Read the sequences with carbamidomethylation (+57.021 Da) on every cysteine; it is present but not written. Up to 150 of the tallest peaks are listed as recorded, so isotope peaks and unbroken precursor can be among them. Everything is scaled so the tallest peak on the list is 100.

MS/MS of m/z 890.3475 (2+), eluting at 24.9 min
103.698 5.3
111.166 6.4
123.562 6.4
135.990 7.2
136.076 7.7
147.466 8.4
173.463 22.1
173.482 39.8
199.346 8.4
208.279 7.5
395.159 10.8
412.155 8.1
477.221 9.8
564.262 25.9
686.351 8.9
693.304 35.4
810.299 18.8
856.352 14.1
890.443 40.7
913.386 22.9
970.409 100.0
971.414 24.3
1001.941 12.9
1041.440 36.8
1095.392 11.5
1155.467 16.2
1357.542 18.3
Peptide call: DSGYSDNAGGYESGGMGR (very strong)
Backbone bonds with an ion: 9 of 17
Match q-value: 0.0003
Taxon: Schizosaccharomyces japonicus
Measured neutral mass: 1778.680 Da
Order not shown by the fragments: D1-Y4, S5-D6, G14-R18
Fragment annotation: 136.08 (imm Y), 395.16 (int. SGYS), 477.22 (y5), 564.26 (y6), 693.30 (y7), 810.30 (b8), 856.35 (y8), 913.39 (y9), 970.41 (y10), 971.41 (y10 13C), 1041.44 (y11), 1155.47 (y12), 1357.54 (y14)

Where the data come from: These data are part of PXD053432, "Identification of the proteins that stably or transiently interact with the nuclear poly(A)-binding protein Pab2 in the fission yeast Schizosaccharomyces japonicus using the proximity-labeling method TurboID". organism=Schizosaccharomyces japonicus. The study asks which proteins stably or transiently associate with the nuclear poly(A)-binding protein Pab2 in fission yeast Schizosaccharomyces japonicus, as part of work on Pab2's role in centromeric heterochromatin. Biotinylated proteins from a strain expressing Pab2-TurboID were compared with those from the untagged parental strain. Recorded for this sample: material: vegetative cells; genotype: Pab2-TurboID fusion; treatment: bait: Pab2-TurboID proximity labeling; extract: streptavidin enrichment of biotinylated proteins. The sample was digested using trypsin. Instrument: Orbitrap Fusion, HCD.